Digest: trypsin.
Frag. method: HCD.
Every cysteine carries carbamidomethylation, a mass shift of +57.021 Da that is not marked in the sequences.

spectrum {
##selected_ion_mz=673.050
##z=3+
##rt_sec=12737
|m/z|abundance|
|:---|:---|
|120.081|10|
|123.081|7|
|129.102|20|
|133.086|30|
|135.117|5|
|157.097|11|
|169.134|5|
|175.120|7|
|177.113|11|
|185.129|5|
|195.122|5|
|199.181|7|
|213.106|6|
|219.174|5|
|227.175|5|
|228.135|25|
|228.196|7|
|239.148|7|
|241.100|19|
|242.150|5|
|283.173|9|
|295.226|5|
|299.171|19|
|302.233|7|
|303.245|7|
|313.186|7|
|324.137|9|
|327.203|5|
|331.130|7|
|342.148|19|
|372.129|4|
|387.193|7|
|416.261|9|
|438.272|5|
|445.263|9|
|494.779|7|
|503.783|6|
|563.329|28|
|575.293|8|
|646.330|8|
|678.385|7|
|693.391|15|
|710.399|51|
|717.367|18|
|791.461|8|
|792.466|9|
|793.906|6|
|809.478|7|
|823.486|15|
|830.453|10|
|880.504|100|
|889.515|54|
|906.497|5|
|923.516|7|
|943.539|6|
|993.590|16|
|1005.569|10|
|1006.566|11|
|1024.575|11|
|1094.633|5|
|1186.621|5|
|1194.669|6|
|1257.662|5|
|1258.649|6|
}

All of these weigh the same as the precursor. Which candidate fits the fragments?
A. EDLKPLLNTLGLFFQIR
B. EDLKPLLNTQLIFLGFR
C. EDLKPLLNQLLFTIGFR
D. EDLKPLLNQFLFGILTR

A = EDLKPLLNTLGLFFQIR. b and y ions matched to peaks: 12 for A, 6 for B, 4 for C and 4 for D.

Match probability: 99%
Ions assigned: 120.081 immonium F | 175.120 y1 | 416.261 y3 | 438.272 internal PLLN | 503.783 b9-H2O++ | 563.329 y4 | 678.385 b6-H2O | 710.399 y5 | 791.461 b7-H2O | 809.478 b7 | 823.486 y6 | 880.504 y7 | 906.497 b8-NH3 | 923.516 b8 | 993.590 y8 | 1006.566 b9-H2O | 1024.575 b9 | 1094.633 y9 | 1194.669 b11